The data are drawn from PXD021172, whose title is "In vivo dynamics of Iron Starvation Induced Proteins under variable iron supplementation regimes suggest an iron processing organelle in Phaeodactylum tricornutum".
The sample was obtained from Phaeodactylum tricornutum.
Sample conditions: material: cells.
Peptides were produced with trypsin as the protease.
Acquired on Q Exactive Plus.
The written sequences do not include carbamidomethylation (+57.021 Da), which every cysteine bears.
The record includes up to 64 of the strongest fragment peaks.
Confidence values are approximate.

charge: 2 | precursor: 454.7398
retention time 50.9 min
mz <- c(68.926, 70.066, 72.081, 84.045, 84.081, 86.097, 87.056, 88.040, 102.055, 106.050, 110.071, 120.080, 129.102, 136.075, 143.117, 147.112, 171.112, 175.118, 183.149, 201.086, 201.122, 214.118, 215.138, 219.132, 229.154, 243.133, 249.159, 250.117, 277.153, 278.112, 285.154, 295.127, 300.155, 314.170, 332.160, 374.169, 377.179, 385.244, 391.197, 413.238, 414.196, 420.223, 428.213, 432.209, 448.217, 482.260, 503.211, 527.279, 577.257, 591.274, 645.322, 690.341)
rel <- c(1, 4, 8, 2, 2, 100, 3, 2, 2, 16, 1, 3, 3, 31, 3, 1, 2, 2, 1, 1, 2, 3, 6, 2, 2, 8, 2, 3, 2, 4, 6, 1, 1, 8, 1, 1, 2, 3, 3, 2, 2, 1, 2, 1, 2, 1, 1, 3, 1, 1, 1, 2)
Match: LEAVNYLS [near certain, 99%]
PTMs: none; Precursor mass error: -0.1 ppm; Matched intensity: 87%; Bond coverage: 6 of 7; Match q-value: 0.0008
Peak annotations: 72.081 imm V; 84.045 imm E-H2O; 86.097 imm L/I; 87.056 imm N; 88.040 y1-H2O; 102.055 imm E; 106.050 y1; 136.075 imm Y; 143.117 int(AV-CO); 171.112 int(AV); 201.086 int(EA); 201.122 y2-H2O; 214.118 int(VN); 215.138 a2; 219.132 y2; 243.133 b2; 249.159 int(YL-CO); 250.117 int(NY-CO); 277.153 int(YL); 278.112 int(NY); 285.154 int(AVN); 300.155 int(EAV); 314.170 b3; 377.179 int(VNY); 385.244 a4; 391.197 int(NYL); 413.238 b4; 414.196 int(EAVN); 448.217 int(AVNY); 527.279 b5; 690.341 b6